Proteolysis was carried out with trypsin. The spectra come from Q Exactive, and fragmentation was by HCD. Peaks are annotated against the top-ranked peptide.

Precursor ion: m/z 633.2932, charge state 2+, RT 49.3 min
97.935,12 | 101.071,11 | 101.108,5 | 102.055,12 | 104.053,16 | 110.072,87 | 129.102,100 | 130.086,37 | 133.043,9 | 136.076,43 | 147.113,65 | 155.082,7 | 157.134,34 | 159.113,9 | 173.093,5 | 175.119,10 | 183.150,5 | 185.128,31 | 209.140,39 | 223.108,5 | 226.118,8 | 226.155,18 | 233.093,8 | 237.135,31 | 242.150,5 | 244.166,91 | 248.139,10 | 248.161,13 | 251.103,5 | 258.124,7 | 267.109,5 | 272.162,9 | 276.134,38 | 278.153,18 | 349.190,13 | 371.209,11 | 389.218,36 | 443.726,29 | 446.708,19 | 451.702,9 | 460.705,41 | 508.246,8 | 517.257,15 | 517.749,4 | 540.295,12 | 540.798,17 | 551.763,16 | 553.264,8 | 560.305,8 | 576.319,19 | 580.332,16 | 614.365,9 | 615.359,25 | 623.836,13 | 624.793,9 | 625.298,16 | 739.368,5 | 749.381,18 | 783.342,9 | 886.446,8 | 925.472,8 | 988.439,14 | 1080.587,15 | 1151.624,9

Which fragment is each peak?
147.113  y1 +K
278.153  y2 +M
349.190  y3 +A
749.381  y7
886.446  y8 +H
443.726  y8(2+)
508.246  y9(2+) +E
551.763  y10(2+) +S
251.103  b2 +YS
988.439  b9
129.102  y1-H2O
130.086  y1-NH3
233.093  b2-H2O
223.108  a2
101.108  Imm-K
102.055  Imm-E
104.053  Imm-M
110.072  Imm-H
136.076  Imm-Y

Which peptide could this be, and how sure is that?
YSEHGETLAMK
Confidence: firm
Could also be: none in contention

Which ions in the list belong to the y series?
y1, y2, y3, y7, y8, y9 and y10.

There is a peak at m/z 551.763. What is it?
Ion: y10(2+). m/z: 551.763. Corresponds to the last 10 residues (SEHGETLAMK), charge 2+.

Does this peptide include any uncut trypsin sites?
No missed cleavages.